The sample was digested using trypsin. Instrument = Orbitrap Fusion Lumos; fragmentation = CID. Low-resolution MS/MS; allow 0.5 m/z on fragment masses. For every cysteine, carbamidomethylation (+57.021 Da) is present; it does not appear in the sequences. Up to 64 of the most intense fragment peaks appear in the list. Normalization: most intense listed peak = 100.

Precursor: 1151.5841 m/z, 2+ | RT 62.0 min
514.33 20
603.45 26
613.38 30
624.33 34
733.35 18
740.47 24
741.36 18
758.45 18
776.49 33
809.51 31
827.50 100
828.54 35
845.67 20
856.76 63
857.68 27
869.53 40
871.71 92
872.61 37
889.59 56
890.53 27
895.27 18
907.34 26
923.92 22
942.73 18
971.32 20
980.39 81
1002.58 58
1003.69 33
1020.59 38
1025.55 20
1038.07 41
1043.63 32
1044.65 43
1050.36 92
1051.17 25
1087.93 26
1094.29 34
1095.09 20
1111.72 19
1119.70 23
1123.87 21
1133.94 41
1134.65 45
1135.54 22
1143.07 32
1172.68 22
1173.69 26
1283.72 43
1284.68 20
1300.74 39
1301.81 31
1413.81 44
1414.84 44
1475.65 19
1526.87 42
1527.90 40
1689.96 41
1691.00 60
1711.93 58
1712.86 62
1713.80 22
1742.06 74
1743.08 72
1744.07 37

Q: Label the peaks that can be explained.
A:
b5	514.33
y6	603.45
b6	613.38
y7	740.47
b7-18	758.45
b7	776.49
y8	827.50
y8 isotope	828.54
y15(2+)	845.67
b8	889.59
b8 isotope	890.53
y16(2+)	895.27
y9	942.73
y18-18(2+)	971.32
y18(2+)	980.39
b9	1002.58
b9 isotope	1003.69
y10-18	1025.55
y10	1043.63
b19(2+)	1050.36
y20(2+)	1094.29
y11	1172.68
y12	1300.74
y12 isotope	1301.81
y13	1413.81
y13 isotope	1414.84
y14	1526.87
y14 isotope	1527.90
y15	1689.96

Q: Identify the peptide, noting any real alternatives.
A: DLDLGVYLLQETDSHGKVDGK
Assignment confidence: 0.99

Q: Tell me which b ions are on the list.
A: b5, b6, b7, b8, b9 and b19.

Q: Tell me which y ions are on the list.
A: y6, y7, y8, y9, y10, y11, y12, y13, y14, y15, y16, y18 and y20.

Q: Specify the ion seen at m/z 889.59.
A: The peak at m/z 889.59 is the ion b8, which here means the first 8 residues (DLDLGVYL), charge 1+.

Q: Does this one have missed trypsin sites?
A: The enzyme failed to cut after K17, giving a count of 1.